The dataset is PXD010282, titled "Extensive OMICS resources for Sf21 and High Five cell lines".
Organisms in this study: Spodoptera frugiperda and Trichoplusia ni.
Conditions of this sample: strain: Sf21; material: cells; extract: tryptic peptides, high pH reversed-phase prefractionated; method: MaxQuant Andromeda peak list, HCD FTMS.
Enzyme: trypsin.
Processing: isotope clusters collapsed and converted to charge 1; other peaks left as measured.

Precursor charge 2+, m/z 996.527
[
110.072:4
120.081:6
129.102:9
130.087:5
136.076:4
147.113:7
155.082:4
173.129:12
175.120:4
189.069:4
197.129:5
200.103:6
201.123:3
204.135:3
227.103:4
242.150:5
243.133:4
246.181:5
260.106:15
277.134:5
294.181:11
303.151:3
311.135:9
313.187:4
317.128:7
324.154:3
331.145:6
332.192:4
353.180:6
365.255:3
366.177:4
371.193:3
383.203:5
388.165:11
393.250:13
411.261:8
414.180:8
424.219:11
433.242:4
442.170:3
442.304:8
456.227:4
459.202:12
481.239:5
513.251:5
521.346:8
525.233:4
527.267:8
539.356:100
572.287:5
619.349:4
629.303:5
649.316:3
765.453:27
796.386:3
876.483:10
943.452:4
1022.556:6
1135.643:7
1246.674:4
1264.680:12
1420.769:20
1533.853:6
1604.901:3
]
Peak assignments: 147.113 y1; 246.181 y2; 442.304 y4; 539.356 y5; 765.453 y7; 1022.556 y9; 1135.643 y10; 1264.680 y11; 1420.769 y13; 1533.853 y14; 1604.901 y15; 260.106 b3; 388.165 b4; 459.202 b5; 572.287 b6; 629.303 b7; 129.102 y1-H2O; 130.087 y1-NH3; 876.483 y8-NH3; 1246.674 y11-H2O; 189.069 internal GM; 197.129 internal PV; 200.103 internal QA; 227.103 internal PE; 242.150 internal ALG; 243.133 internal EL; 294.181 internal PPV; 313.187 internal QAL; 317.128 internal GMQ; 324.154 internal PEP; 331.145 internal MQA; 353.180 internal LEQ-H2O; 371.193 internal LEQ; 393.250 internal PPVV; 619.349 internal PEPPVV
Shortlist:
* AGMQALGVELEQPEPPVVK - 99%
Molecular formula: C88H146N22O28S | Calculated mass: 1991.0398 Da | Intensity explained: 71% | Cleavages seen: 13 of 18 | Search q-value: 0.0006 | Measured neutral mass: 1991.039 Da